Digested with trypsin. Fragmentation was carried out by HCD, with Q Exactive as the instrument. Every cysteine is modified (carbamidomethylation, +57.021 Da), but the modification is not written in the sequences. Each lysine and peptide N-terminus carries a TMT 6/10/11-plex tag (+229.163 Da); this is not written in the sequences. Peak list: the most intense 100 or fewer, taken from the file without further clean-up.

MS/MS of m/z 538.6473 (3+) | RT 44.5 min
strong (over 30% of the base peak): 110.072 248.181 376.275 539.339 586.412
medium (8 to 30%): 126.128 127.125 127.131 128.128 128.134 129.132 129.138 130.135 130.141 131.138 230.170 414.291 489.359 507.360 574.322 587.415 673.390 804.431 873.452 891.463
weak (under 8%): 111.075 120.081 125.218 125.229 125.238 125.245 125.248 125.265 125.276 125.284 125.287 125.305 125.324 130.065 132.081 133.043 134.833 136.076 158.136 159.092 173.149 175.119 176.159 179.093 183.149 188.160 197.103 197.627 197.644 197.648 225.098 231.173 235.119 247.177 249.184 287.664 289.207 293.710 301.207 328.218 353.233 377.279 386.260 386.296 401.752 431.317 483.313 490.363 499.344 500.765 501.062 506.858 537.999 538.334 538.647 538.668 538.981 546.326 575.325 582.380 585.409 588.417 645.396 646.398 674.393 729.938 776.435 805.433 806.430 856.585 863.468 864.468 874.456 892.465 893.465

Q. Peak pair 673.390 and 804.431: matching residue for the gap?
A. They sit 131.041 apart, and that matches methionine (M) (residue mass 131.040).

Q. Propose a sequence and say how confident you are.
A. AICVMSHPIK [confident, 99%]

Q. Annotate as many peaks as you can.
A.
| m/z | ion |
|---|---|
| 110.072 | immonium H |
| 111.075 | immonium H iso1 |
| 126.128 | reporter ion |
| 127.125 | reporter ion |
| 127.131 | reporter ion |
| 128.128 | reporter ion |
| 128.134 | reporter ion |
| 129.132 | reporter ion |
| 129.138 | reporter ion |
| 130.135 | reporter ion |
| 130.141 | reporter ion |
| 131.138 | reporter ion |
| 133.043 | immonium C(cam) |
| 197.103 | internal SH-CO |
| 225.098 | internal SH |
| 230.170 | intact tag |
| 231.173 | intact tag iso1 |
| 235.119 | internal HP |
| 293.710 | y3^2 |
| 301.207 | b1 |
| 376.275 | y1 |
| 377.279 | y1 iso1 |
| 386.296 | a2 |
| 414.291 | b2 |
| 489.359 | y2 |
| 490.363 | y2 iso1 |
| 538.647 | precursor^3 |
| 538.981 | precursor^3 iso1 |
| 546.326 | a3 |
| 574.322 | b3 |
| 575.325 | b3 iso1 |
| 586.412 | y3 |
| 587.415 | y3 iso1 |
| 588.417 | y3 iso2 |
| 645.396 | a4 |
| 646.398 | a4 iso1 |
| 673.390 | b4 |
| 674.393 | b4 iso1 |
| 776.435 | a5 |
| 804.431 | b5 |
| 805.433 | b5 iso1 |
| 806.430 | b5 iso2 |
| 863.468 | a6 |
| 864.468 | a6 iso1 |
| 873.452 | b6-H2O |
| 874.456 | b6-H2O iso1 |
| 891.463 | b6 |
| 892.465 | b6 iso1 |
| 893.465 | b6 iso2 |

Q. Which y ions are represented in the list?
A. y1, y2 and y3.

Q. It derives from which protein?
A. Rab GDP dissociation inhibitor (GDI2, A0A8C5A937), residues 300 to 309.

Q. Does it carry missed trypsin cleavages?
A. It has none.

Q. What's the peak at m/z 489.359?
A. The signal at m/z 489.359 is annotated y2: the last 2 residues (IK), charge 1+.